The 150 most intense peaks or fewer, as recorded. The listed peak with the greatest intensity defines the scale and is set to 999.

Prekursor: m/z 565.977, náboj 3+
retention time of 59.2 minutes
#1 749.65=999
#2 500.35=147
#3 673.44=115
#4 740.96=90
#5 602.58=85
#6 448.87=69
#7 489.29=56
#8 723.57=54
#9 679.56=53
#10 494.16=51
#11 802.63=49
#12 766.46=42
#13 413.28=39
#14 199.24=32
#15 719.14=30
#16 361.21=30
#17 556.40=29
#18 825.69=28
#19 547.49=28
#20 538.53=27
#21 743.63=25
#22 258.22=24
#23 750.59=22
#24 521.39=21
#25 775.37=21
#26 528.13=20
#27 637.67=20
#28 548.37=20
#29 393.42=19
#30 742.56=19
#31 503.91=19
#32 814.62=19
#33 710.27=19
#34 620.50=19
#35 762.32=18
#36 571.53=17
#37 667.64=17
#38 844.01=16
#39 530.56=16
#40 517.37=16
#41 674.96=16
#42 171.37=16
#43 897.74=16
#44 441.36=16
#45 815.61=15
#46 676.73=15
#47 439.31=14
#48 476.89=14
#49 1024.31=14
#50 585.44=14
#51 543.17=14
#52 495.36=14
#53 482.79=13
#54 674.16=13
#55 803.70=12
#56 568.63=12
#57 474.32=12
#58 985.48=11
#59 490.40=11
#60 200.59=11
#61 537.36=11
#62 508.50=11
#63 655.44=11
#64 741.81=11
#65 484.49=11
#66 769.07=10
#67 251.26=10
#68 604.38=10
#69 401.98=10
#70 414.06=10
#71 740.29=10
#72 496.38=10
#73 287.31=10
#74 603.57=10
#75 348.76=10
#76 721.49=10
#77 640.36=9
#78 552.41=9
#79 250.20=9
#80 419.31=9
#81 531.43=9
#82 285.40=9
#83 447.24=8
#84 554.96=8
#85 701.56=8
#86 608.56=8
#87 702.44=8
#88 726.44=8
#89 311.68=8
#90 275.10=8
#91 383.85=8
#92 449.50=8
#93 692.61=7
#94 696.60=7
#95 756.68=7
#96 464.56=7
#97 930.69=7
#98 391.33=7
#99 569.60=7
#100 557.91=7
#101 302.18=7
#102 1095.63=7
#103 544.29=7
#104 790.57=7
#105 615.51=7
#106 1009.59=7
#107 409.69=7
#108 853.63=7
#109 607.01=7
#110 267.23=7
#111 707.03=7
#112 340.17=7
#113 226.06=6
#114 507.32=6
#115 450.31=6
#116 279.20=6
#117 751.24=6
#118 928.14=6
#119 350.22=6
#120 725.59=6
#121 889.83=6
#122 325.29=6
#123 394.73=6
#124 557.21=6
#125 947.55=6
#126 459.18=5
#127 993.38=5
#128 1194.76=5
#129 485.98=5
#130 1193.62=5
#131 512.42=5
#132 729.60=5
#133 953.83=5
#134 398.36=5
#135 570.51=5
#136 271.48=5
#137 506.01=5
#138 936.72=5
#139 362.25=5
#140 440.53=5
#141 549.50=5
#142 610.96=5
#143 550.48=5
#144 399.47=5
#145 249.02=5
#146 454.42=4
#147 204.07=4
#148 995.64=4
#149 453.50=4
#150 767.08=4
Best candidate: VVPPPFEQEALQTLK, probability 99%
PTMs: none; Chemical formula: C79H126N18O23; Matched intensity: 45%; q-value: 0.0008; Source protein: RNA exonuclease 5 (REXO5, Q96IC2); Precursor neutral mass: 1694.909 Da; Residues whose order the peaks leave open: P3-E7
Labelled peaks: 199.24 (b2), 361.21 (y3), 362.25 (y3 isotope), 489.29 (y4), 490.40 (y4 isotope), 521.39 (y9-H2O^2+), 602.58 (y5), 603.57 (y5 isotope), 673.44 (y6), 719.14 (b13^2+), 749.65 (y13^2+), 766.46 (b7), 775.37 (b14^2+), 802.63 (y7), 803.70 (y7 isotope)

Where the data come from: Source organism: Homo sapiens. Digestion was done with trypsin. Fragmentation by CID; spectra measured on LTQ Orbitrap Velos. Fragment tolerance: 0.5 m/z.